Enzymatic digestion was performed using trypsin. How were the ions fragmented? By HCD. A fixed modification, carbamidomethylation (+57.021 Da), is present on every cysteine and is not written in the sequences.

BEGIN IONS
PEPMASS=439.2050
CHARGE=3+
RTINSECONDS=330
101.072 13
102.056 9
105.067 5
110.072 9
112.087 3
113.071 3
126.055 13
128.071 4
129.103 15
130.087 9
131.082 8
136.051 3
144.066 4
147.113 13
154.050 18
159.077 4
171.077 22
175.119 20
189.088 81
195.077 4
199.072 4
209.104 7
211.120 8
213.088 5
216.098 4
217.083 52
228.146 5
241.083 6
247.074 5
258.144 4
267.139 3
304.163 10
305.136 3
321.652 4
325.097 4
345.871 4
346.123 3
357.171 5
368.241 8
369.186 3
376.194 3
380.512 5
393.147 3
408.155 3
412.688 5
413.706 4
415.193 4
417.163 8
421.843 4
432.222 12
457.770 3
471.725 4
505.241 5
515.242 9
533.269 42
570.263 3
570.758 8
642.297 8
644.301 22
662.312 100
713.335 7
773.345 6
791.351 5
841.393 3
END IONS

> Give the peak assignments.
* 175.12 = y1
* 376.19 = y3
* 505.24 = y4
* 642.30 = y5
* 321.65 = y5^2+
* 713.34 = y6
* 357.17 = y6^2+
* 841.39 = y7
* 471.73 = y8^2+
* 515.24 = y9^2+
* 159.08 = b2
* 412.69 = y7-NH3^2+
* 570.26 = y10-H2O^2+
* 570.76 = y10-NH3^2+
* 131.08 = a2
* 101.07 = imm Q
* 102.06 = imm E
* 110.07 = imm H
* 112.09 = imm R-NH3

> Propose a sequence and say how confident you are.
ASQSTQAHENSR - high

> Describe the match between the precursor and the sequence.
By calculation the m/z is 439.2044, which means an error of +1.5 ppm.

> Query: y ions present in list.
y1, y3, y4, y5, y6, y7, y8 and y9.